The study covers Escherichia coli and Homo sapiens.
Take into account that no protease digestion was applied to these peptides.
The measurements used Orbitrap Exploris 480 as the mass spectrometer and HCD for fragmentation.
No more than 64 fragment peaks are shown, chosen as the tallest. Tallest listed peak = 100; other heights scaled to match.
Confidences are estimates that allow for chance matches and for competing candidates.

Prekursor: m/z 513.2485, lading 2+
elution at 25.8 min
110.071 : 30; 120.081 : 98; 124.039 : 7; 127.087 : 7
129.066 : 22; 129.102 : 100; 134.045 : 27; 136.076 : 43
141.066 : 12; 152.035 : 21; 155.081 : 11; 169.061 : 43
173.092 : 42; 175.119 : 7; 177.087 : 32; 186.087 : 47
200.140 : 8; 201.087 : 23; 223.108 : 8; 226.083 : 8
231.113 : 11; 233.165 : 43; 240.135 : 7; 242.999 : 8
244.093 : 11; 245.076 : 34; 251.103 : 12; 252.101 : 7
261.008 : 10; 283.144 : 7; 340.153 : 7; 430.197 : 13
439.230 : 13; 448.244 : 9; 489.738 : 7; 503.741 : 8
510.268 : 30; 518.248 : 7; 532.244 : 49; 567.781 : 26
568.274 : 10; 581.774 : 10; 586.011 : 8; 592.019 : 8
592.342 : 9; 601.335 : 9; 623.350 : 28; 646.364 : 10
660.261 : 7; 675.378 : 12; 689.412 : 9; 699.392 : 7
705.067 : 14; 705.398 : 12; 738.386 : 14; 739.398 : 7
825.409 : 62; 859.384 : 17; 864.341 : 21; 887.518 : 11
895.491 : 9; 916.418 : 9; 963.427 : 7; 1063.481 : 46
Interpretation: AESDLAYTR
Confidence: 99%
Chemical formula: C43H68N12O17
Precursor error: -0.1 ppm
Share of listed intensity explained: 21%
Backbone bonds with an ion: 6 of 8
From protein: Spermine synthase (SMS, P52788)
Location: 171-179
Precursor neutral mass: 1024.482 Da
Peaks accounted for: y1 at 175.119, y3 at 439.230, y4 at 510.268, y5 at 623.350, y6 at 738.386, y7 at 825.409, b2 at 201.087, a2 at 173.092, imm. Y at 136.076